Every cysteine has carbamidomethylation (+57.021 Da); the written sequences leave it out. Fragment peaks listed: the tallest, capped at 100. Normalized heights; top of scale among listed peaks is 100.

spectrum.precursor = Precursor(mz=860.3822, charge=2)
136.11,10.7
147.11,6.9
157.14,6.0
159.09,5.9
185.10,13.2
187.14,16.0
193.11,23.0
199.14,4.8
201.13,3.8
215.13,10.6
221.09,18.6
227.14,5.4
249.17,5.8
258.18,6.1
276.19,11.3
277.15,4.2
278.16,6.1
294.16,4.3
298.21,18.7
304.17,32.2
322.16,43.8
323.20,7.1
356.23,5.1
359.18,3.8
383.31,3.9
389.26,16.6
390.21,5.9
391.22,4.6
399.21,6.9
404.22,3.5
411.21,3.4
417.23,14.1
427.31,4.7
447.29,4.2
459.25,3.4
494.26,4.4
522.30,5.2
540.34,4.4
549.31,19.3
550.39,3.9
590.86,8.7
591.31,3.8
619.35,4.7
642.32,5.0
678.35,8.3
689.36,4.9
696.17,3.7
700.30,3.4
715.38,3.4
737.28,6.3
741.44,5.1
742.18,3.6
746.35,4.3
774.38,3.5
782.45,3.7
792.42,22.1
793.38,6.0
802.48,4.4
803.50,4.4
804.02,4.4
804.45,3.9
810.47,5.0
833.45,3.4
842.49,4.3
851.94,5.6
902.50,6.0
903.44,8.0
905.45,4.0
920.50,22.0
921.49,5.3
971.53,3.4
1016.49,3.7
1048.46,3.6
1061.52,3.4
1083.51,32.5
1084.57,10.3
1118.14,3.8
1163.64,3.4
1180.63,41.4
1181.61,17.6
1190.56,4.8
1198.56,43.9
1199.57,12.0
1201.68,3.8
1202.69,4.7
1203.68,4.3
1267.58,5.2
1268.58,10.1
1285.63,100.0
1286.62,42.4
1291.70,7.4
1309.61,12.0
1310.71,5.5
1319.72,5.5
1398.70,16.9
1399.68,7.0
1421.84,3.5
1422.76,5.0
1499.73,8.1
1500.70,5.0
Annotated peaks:
* 136.11 = immonium Y
* 147.11 = y1+
* 193.11 = a2+
* 221.09 = b2+
* 258.18 = y2-H2O+
* 276.19 = y2+
* 294.16 = a3+
* 304.17 = b3-H2O+
* 322.16 = b3+
* 389.26 = y3+
* 390.21 = y3+ isotope
* 417.23 = b4-H2O+
* 494.26 = a5+
* 522.30 = b5+
* 549.31 = y4+
* 550.39 = y4+ isotope
* 590.86 = y9-H2O++
* 619.35 = b6-H2O+
* 678.35 = y5+
* 774.38 = y6-H2O+
* 782.45 = b7-H2O+
* 792.42 = y6+
* 793.38 = y6+ isotope
* 902.50 = y7-H2O+
* 903.44 = y7-NH3+
* 920.50 = y7+
* 921.49 = y7+ isotope
* 1083.51 = y8+
* 1084.57 = y8+ isotope
* 1198.56 = y9+
* 1199.57 = y9+ isotope
* 1267.58 = y10-H2O+
* 1268.58 = y10-NH3+
* 1285.63 = y10+
* 1286.62 = y10+ isotope
* 1398.70 = y11+
* 1399.68 = y11+ isotope
* 1499.73 = y12+
* 1500.70 = y12+ isotope
Assignment: GYTLSDYQNECLEK (almost certain)
Modifications: only the fixed ones; Chemical formula: C73H110N18O28S; Precursor mass error: +2.4 ppm; Intensity explained: 62%; Bond coverage: 12 of 13; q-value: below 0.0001; Source protein: Adenosylmethionine-8-amino-7-oxononanoate aminotransferase (bioA, A9A5K7); Position in protein: 165-178; Precursor neutral mass: 1718.750 Da; Order not fixed by the main ion series: G1-Y2

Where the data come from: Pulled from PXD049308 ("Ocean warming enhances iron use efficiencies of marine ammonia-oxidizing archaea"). Derived from Nitrosopumilus maritimus SCM1. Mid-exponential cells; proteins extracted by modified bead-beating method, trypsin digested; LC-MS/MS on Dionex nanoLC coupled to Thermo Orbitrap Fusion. Recorded for this sample: strain: SCM1; material: whole cells; medium: trace metal clean medium with 1 mM ammonia. The sample was digested using trypsin. Which instrument? Orbitrap Fusion. MS2 resolution: low (0.5 m/z tolerance).